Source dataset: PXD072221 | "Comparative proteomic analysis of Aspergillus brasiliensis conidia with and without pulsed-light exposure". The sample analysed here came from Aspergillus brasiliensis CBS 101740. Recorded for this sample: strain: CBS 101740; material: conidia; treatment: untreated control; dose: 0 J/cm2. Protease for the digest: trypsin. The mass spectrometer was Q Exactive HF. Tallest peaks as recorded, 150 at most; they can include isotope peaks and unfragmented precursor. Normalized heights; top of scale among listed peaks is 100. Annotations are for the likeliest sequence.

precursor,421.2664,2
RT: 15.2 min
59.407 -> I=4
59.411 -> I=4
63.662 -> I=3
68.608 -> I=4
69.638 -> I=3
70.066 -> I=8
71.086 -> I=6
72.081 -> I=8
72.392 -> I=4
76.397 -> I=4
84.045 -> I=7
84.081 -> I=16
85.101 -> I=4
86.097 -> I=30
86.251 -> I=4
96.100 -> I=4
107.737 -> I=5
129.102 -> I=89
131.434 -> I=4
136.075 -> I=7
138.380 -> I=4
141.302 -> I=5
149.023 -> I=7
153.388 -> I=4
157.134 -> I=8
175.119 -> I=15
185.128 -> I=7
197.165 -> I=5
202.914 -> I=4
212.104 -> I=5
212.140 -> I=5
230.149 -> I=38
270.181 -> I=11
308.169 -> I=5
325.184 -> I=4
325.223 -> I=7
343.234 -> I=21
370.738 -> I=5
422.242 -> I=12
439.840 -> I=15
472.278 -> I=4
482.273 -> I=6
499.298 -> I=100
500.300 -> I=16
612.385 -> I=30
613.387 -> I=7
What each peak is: y1 +R (175.119) | y4 +PNI (499.298) | y5 +I (612.385) | y6++ +K (370.738) | b2 +TK (230.149) | b3 +I (343.234) | y4-NH3 (482.273) | b2-H2O (212.140) | b3-H2O (325.223) | int. PN (212.104) | int. IPN (325.184) | imm P (70.066) | imm K-NH3 (84.081) | imm L/I (86.097) | y4 isotope (500.300) | y5 isotope (613.387)
Candidate sequences:
1. TKIPNIR (fairly high, 90%)
Modified residues: none | Formula: C37H68N12O10 | Calculated monoisotopic mass: 840.5181 Da | Precursor error: +0.1 ppm | Intensity explained: 55% | Bonds covered: 4 of 6 | Protein's organism: Aspergillus brasiliensis